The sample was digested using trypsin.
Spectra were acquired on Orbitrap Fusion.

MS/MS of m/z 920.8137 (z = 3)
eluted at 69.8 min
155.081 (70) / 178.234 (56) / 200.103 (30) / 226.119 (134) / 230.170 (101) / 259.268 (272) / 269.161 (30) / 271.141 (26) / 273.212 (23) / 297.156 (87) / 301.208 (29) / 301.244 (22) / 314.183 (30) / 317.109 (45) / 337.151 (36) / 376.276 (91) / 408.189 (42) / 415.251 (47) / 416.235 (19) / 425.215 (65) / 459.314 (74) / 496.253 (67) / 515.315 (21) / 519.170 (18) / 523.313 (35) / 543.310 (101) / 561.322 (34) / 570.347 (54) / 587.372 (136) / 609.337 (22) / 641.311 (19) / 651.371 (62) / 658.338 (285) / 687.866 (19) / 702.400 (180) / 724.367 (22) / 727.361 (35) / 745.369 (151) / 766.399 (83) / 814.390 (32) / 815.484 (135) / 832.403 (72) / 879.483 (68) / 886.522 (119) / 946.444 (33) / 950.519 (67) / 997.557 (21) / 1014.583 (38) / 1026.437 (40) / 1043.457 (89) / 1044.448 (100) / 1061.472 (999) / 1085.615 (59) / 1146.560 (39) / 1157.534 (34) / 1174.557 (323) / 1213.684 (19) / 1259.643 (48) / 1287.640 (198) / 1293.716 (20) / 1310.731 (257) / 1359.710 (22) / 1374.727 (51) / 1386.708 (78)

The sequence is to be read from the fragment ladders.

Given a precursor m/z of 920.8137 and a charge of 3+, the neutral mass equals 2759.419 Da.

y series, reading in from the C-terminus, initial value water plus a proton (19.018):
y1 376.276: +357.258 = K(+229.16)
y2 523.313: +147.037 = M(+15.99)
y3 651.371: +128.058 = Q
y4 766.399: +115.028 = D
y5 879.483: +113.084 = L/I
y6 950.519: +71.036 = A
y? 1374.727: +424.208 = a stretch that the mass alone does not identify
MH+ - last y ion: 1385.70 = a stretch that the mass alone does not identify

b series, read from the N-terminus, beginning at a proton (1.007):
b1 301.208: +300.201 = A with the terminal +229.16
b2 415.251: +114.043 = N
b3 543.310: +128.059 = Q
b4 658.338: +115.028 = a gap consistent with D
b5 745.369: +87.031 = S
b6 832.403: +87.034 = S
b7 946.444: +114.041 = N
b8 1061.472: +115.028 = D
b9 1174.557: +113.085 = L/I
b10 1287.640: +113.083 = L/I
b11 1386.708: +99.068 = V

From these steps alone: (tmt)-ANQ[gap 115.028]SSNDLLV[gap 424.208]ALDQM(ox)K(tmt). L = Leu or Ile.

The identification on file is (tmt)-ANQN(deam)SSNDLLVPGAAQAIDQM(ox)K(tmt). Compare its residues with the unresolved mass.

115.028: N(deam), 115.027 by calculation
424.208: PGAAQ, 424.207 by calculation
Peptide mass: 2759.417 Da (calculated).

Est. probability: 98%
Identified fragments:
- PG internal, 155.081
- AQ internal, 200.103
- PGA internal, 226.119
- cleaved tag, 230.170
- AAQ internal, 271.141
- a1, 273.212
- PGAA internal, 297.156
- b1, 301.208
- SND internal, 317.109
- y1, 376.276
- b2, 415.251
- PGAAQ internal, 425.215
- y2-CH4SO, 459.314
- PGAAQA internal, 496.253
- a3, 515.315
- y2, 523.313
- b3, 543.310
- y3-CH4SO, 587.372
- b4-NH3, 641.311
- y3, 651.371
- b4, 658.338
- y11++, 687.866
- y4-CH4SO, 702.400
- b5-H2O, 727.361
- b5, 745.369
- y4, 766.399
- b6-H2O, 814.390
- y5-CH4SO, 815.484
- b6, 832.403
- y5, 879.483
- y6-CH4SO, 886.522
- b7, 946.444
- y6, 950.519
- y7-CH4SO, 1014.583
- b8-H2O, 1043.457
- b8-NH3, 1044.448
- b8, 1061.472
- y8-CH4SO, 1085.615
- a9, 1146.560
- b9-NH3, 1157.534
- b9, 1174.557
- y10-CH4SO, 1213.684
- a10, 1259.643
- b10, 1287.640
- y11-CH4SO, 1310.731
- y11, 1374.727
- b11, 1386.708